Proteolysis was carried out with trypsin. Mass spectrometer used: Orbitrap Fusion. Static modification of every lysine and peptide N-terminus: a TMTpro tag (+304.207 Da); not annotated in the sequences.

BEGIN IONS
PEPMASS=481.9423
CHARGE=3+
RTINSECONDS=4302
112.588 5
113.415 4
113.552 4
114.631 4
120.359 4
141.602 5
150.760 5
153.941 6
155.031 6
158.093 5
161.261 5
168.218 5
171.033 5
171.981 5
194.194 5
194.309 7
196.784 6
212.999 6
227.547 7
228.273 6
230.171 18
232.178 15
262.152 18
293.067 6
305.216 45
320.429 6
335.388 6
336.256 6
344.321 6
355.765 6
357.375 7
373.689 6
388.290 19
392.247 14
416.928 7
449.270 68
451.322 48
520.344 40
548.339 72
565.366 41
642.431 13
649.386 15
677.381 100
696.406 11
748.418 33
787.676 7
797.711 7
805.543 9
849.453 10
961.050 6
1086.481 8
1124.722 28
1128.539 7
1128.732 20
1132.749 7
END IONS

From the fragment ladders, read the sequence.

Given a precursor m/z of 481.9423 and a charge of 3+, the neutral mass equals 1442.805 Da.

The y series goes from the C-terminus, and its starting value is water plus a proton (19.018):
y1 451.322: +432.304 = K(+304.21)
y2 565.366: +114.044 = N
y3 696.406: +131.040 = M
Gap between the last y ion and the whole peptide (MH+): 747.41 = a stretch of undetermined residues

b ladder, read from the N-terminal end, beginning with a proton (1.007):
b1 392.247: +391.240 = S with the terminal +304.21
b2 449.270: +57.023 = G
b3 548.339: +99.069 = V
b4 677.381: +129.042 = E
b5 748.418: +71.037 = A
Remainder from the last b ion to MH+ minus water: 677.38 = a stretch of undetermined residues

Result: SGVEAMNK, 1442.805 Da (calculated).

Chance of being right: 0.99
Labelled peaks:
677.38	b4
548.34	b3
449.27	b2
451.32	y1
305.22	tag ion
565.37	y2
520.34	a3
748.42	b5
649.39	a4
392.25	b1
696.41	y3